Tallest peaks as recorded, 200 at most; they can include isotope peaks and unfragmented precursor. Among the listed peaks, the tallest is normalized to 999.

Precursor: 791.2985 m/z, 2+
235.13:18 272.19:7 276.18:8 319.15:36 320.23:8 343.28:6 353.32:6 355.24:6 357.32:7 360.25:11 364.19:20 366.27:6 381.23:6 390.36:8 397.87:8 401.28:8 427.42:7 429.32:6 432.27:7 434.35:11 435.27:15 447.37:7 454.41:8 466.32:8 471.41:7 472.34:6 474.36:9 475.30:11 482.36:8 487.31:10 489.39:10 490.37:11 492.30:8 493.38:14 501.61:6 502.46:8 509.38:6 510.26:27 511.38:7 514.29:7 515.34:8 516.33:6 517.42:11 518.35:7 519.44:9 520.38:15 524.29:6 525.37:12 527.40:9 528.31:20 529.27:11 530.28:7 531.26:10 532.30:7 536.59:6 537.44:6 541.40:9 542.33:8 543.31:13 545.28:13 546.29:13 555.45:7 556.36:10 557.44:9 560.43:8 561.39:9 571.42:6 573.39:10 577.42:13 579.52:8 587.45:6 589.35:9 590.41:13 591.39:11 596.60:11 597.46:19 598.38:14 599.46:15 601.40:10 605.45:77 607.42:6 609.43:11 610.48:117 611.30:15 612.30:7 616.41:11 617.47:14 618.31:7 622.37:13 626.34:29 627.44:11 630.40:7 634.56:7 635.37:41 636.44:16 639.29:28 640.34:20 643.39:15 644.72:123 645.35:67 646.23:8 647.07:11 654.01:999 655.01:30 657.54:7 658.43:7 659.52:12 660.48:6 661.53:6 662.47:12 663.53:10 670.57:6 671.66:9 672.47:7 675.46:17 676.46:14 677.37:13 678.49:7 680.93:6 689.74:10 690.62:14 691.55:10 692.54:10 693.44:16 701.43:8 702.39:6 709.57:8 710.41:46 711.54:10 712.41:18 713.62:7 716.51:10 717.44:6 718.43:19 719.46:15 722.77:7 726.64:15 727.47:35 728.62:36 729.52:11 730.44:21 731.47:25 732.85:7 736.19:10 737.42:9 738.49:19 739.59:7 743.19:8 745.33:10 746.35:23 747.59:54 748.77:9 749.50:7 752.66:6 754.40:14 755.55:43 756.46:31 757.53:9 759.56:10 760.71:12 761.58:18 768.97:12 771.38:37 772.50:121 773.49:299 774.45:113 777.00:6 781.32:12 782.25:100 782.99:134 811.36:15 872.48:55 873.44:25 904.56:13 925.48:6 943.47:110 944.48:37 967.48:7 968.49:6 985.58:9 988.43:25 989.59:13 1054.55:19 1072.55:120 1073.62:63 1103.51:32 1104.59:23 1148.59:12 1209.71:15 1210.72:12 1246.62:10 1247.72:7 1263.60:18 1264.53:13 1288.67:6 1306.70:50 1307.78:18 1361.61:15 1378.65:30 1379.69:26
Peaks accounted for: y3 (319.15), y6 (771.38), y7 (872.48), y8 (943.47), y9 (1072.55), y10²⁺ (605.45), y11 (1306.70), y11²⁺ (654.01), b4 (510.26), b5 (639.29), b6 (710.41), b11 (1378.65), precursor-H2O²⁺ (782.25), b4+i (511.38), b6+i (711.54), y7+i (873.44), y8+i (944.48), y9+i (1073.62), y11+i (1307.78), b11+i (1379.69)
Assignment: C[+57.0215]DPHEATC[+71.0371]YDDGK [90%]
PTMs: carbamidomethylation on C1 and propionamide on C8; Chemical formula: C63H92N18O26S2; Calculated mass: 1580.5872 Da; Error: -3.0 ppm; Bond coverage: 8 of 12; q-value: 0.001; Stretches of unproven order: C1-D2, C8-D10, G12-K13

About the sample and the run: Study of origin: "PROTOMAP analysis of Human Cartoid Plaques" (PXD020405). Biological source: Homo sapiens. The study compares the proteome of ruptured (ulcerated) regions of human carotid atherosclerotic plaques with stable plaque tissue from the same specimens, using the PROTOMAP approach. Conditions of this sample: material: carotid atherosclerotic plaque tissue; clinical group: carotid atherosclerosis; method: SDS-PAGE in-gel tryptic digest, label-free LC-MS/MS; fraction: gel band 2. The digestion used trypsin. Acquired with CID fragmentation. MS2 resolution: low (0.5 m/z tolerance).